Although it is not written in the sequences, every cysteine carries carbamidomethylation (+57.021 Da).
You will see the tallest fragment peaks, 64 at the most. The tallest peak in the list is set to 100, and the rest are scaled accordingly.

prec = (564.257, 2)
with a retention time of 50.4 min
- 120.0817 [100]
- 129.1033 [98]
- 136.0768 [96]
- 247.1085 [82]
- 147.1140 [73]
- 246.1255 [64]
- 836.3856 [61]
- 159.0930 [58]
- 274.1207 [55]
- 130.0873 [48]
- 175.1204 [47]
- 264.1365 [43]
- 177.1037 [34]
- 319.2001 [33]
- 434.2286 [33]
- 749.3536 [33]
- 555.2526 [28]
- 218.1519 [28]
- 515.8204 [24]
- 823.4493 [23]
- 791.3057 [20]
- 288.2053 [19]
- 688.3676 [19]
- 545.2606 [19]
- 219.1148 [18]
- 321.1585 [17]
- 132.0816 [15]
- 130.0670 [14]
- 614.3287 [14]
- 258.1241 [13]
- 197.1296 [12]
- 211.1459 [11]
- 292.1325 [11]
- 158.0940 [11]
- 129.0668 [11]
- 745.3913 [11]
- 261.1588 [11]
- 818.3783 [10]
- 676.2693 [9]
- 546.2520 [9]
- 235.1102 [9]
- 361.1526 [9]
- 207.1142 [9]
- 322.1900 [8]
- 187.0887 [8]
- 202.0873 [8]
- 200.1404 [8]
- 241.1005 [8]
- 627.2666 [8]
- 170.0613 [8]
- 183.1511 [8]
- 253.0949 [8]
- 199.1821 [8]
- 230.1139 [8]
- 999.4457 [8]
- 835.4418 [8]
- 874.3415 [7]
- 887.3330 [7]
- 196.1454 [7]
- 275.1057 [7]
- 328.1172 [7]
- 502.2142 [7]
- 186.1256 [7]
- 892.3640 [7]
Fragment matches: y1 147.1140, y2 218.1519, y3 319.2001, y4 434.2286, y6 749.3536, y7 836.3856, y8 999.4457, b2 292.1325, y1-H2O 129.1033, y1-NH3 130.0873, y2-H2O 200.1404, y5-H2O 545.2606, y7-H2O 818.3783, b2-H2O 274.1207, b2-NH3 275.1057, b3-H2O 361.1526, b6-H2O 791.3057, a2 264.1365, precursor-H2O²⁺ 555.2526, imm. Y 136.0768, imm. W 159.0930
Proposed peptide: QYSWEDTAK
Estimated confidence: firm, 99%
Mods: none | Elemental formula: C50H70N12O18 | Share of listed intensity explained: 51% | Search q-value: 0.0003

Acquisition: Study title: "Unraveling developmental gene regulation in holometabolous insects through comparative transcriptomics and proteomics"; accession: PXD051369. The sample comes from Bombyx mori. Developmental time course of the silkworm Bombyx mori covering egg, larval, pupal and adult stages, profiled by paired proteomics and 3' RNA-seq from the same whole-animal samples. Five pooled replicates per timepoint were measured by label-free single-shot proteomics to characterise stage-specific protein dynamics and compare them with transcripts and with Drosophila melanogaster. Recorded for this sample: material: whole animal; time: egg, freshly laid (white); stage: egg. The peptides come from proteins digested with trypsin. Tandem mass spectra were obtained on Orbitrap Exploris 480 by means of HCD fragmentation.